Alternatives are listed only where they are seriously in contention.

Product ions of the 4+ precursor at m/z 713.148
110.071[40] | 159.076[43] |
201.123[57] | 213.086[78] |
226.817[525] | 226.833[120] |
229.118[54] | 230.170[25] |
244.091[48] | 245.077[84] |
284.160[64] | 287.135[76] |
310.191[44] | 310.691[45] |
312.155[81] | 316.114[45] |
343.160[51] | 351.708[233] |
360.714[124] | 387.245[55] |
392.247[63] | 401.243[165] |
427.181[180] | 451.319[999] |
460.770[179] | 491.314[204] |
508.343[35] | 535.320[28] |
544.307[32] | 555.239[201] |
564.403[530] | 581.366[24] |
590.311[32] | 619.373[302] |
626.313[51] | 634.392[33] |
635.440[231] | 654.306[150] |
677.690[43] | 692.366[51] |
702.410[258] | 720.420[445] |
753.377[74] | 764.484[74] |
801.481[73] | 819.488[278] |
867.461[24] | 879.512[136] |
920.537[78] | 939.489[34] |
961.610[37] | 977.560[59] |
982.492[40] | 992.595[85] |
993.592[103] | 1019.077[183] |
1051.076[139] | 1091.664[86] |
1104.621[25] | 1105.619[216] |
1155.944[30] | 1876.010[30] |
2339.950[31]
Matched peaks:
159.076: int. TG
201.123: int. TV
213.086: int. PD
229.118: int. LD
244.091: int. DQ
245.077: int. DE
287.135: int. TGQ
312.155: int. PDV
316.114: int. DEA
343.160: int. VDQ
392.247: b1
427.181: int. PDVD
451.319: y1
491.314: b2
555.239: int. PDVDQ
564.403: y2
619.373: b3
635.440: y3
654.306: int. PDVDQV
702.410: b4-H2O
720.420: b4
764.484: y4
801.481: b5-H2O
819.488: b5
879.512: y5
920.537: b6
977.560: b7
992.595: y6
993.592: y6+i
1091.664: y7
1105.619: b8
First choice: [+304.2071]-SVQTVTGQPDVDQVVLDEAIK[+304.2071]
How sure: confident, 99%
Formula: C112[13C]14H211N27[15N]4O42
Intensity explained: 67%
Bonds covered: 15 of 20
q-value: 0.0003

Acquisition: For digestion, trypsin was used. The instrument in this experiment was Orbitrap Fusion Lumos.